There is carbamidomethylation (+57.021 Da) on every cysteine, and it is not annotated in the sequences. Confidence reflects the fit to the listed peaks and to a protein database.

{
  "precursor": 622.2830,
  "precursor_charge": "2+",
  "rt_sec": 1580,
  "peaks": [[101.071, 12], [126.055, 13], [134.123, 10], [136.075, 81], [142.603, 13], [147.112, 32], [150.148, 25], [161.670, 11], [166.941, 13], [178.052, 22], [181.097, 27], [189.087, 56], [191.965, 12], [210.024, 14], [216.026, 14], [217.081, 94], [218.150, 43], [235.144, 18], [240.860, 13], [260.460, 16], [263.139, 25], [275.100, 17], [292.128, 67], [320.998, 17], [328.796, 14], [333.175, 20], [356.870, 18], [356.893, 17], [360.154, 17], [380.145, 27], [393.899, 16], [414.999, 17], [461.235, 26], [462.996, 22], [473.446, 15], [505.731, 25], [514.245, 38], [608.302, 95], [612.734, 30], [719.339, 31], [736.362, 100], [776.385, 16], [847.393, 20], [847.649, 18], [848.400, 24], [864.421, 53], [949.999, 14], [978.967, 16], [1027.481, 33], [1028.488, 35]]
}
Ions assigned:
m/z 736.362: y6
m/z 608.302: y5
m/z 217.081: b2
m/z 136.075: Y immonium
m/z 292.128: internal YQ
m/z 189.087: a2
m/z 864.421: y7
m/z 218.150: y2
m/z 514.245: y8 2+
m/z 1028.488: y8 13C
m/z 1027.481: y8
m/z 147.112: y1
m/z 719.339: y6-NH3
m/z 380.145: b3
m/z 461.235: y4
m/z 505.731: y8-NH3 2+
m/z 333.175: y3
m/z 847.393: y7-NH3
m/z 101.071: Q immonium
Interpretation: SEYQQFQDAK (confidence 99%)
Elemental formula: C54H78N14O20
Precursor mass error: -0.2 ppm
Explained intensity: 62%
Bonds covered: 8 of 9
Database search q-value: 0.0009
From protein: Tubulin beta chain (TUBB1, F6Q666)
Position in protein: 420-429
Protein's organism: Equus caballus
Order not shown by the fragments: S1-E2

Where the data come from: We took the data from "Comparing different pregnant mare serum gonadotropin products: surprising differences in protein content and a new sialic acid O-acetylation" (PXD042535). Organism of origin: Equus caballus. The sample: material: pregnant mare serum gonadotropin product; product: company C. Protease for the digest: trypsin. Mass spectrometer used: Q Exactive.